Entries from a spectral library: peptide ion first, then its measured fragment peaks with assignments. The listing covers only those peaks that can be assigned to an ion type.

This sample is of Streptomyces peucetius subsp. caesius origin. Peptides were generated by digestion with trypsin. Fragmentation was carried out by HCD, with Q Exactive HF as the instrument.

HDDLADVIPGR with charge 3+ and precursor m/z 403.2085
moz 86.097; rel_int 0.64; ion imm L/I | moz 110.072; rel_int 0.19; ion imm H | moz 158.092; rel_int 0.08; ion y1-NH3 | moz 165.101; rel_int 0.10; ion y3²⁺ | moz 175.119; rel_int 0.60; ion y1 |
moz 232.141; rel_int 0.07; ion y2 | moz 253.093; rel_int 0.12; ion b2 | moz 312.168; rel_int 0.11; ion y3-NH3 | moz 329.193; rel_int 1.00; ion y3 | moz 350.114; rel_int 0.05; ion b3-H2O |
moz 368.122; rel_int 0.14; ion b3 | moz 442.277; rel_int 0.17; ion y4 | moz 453.209; rel_int 0.04; ion a4 | moz 481.203; rel_int 0.18; ion b4 | moz 541.349; rel_int 0.04; ion y5 |
moz 552.243; rel_int 0.09; ion b5 | moz 667.269; rel_int 0.43; ion b6 | moz 766.339; rel_int 0.14; ion b7
ID confidence: almost certain

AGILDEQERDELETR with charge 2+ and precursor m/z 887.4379
moz 158.092; rel_int 0.07; ion y1-NH3 | moz 175.119; rel_int 0.39; ion y1 | moz 242.150; rel_int 0.22; ion b3 | moz 259.140; rel_int 0.09; ion y2-NH3 | moz 276.167; rel_int 1.00; ion y2 |
moz 459.737; rel_int 0.05; ion y7²⁺ | moz 518.296; rel_int 0.19; ion y4 | moz 588.285; rel_int 0.13; ion y9²⁺ | moz 629.324; rel_int 0.06; ion y5-H2O | moz 643.804; rel_int 0.04; ion y10-H2O²⁺ |
moz 644.308; rel_int 0.05; ion y10-H2O²⁺ iso1 | moz 647.337; rel_int 0.29; ion y5 | moz 652.807; rel_int 0.51; ion y10²⁺ | moz 762.362; rel_int 0.08; ion y6 | moz 856.404; rel_int 0.04; ion b8 |
moz 878.428; rel_int 0.15; ion precursor-H2O²⁺ | moz 878.930; rel_int 0.19; ion precursor-NH3²⁺ | moz 901.431; rel_int 0.05; ion y7-NH3 | moz 918.470; rel_int 0.05; ion y7 | moz 1127.530; rel_int 0.21; ion b10 |
moz 1158.528; rel_int 0.05; ion y9-NH3 | moz 1256.575; rel_int 0.13; ion b11 | moz 1369.650; rel_int 0.05; ion b12 | moz 1402.612; rel_int 0.10; ion y11-NH3 | moz 1498.706; rel_int 0.39; ion b13
ID confidence: almost certain

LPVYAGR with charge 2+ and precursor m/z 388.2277
moz 70.066; rel_int 1.00; ion imm P | moz 72.081; rel_int 0.64; ion imm V | moz 86.097; rel_int 0.30; ion imm L/I | moz 136.075; rel_int 0.03; ion imm Y | moz 158.093; rel_int 0.03; ion y1-NH3 |
moz 169.134; rel_int 0.11; ion int(PV-CO) | moz 175.119; rel_int 0.25; ion y1 | moz 183.149; rel_int 0.42; ion a2 | moz 197.128; rel_int 0.04; ion int(PV) | moz 211.145; rel_int 0.16; ion b2 |
moz 286.152; rel_int 0.04; ion y3-NH3 | moz 303.179; rel_int 0.03; ion y3 | moz 466.241; rel_int 0.50; ion y4
ID confidence: highly likely